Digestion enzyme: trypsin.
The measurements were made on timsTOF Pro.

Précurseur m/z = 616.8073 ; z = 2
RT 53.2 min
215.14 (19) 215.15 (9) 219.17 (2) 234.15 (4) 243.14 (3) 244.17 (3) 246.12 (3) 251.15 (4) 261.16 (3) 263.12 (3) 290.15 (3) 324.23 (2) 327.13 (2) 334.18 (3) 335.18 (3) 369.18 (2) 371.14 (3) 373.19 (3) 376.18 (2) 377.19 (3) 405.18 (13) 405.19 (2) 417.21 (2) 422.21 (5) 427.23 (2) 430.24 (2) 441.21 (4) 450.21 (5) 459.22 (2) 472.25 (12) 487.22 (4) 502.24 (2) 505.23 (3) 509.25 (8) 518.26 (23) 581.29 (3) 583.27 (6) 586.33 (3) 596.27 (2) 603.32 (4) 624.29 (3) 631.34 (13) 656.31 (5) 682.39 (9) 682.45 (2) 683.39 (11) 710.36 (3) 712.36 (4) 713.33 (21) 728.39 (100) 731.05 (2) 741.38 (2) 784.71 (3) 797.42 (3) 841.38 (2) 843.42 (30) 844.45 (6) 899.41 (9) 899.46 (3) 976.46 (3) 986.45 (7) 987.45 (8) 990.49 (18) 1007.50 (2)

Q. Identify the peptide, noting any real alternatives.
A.
#1 ELFDPIIS[Formyl]DR (confidence 0.90)

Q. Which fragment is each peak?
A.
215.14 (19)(a2) 215.15 (9)(unknown) 219.17 (2)(unknown) 234.15 (4)(unknown) 243.14 (3)(b2) 244.17 (3)(unknown) 246.12 (3)(unknown) 251.15 (4)(unknown) 261.16 (3)(int. LF) 263.12 (3)(unknown) 290.15 (3)(y2) 324.23 (2)(int. PII) 327.13 (2)(unknown) 334.18 (3)(unknown) 335.18 (3)(unknown) 369.18 (2)(unknown) 371.14 (3)(unknown) 373.19 (3)(unknown) 376.18 (2)(int. LFD) 377.19 (3)(unknown) 405.18 (13)(y3) 405.19 (2)(unknown) 417.21 (2)(unknown) 422.21 (5)(y7^2+) 427.23 (2)(unknown) 430.24 (2)(unknown) 441.21 (4)(unknown) 450.21 (5)(unknown) 459.22 (2)(unknown) 472.25 (12)(unknown) 487.22 (4)(b4-H2O) 502.24 (2)(unknown) 505.23 (3)(b4) 509.25 (8)(unknown) 518.26 (23)(y4) 581.29 (3)(unknown) 583.27 (6)(unknown) 586.33 (3)(unknown) 596.27 (2)(unknown) 603.32 (4)(unknown) 624.29 (3)(unknown) 631.34 (13)(y5) 656.31 (5)(unknown) 682.39 (9)(unknown) 682.45 (2)(unknown) 683.39 (11)(unknown) 710.36 (3)(unknown) 712.36 (4)(unknown) 713.33 (21)(unknown) 728.39 (100)(y6) 731.05 (2)(unknown) 741.38 (2)(unknown) 784.71 (3)(unknown) 797.42 (3)(unknown) 841.38 (2)(unknown) 843.42 (30)(y7) 844.45 (6)(unknown) 899.41 (9)(unknown) 899.46 (3)(unknown) 976.46 (3)(unknown) 986.45 (7)(unknown) 987.45 (8)(unknown) 990.49 (18)(y8) 1007.50 (2)(unknown)

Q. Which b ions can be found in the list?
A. b2 and b4.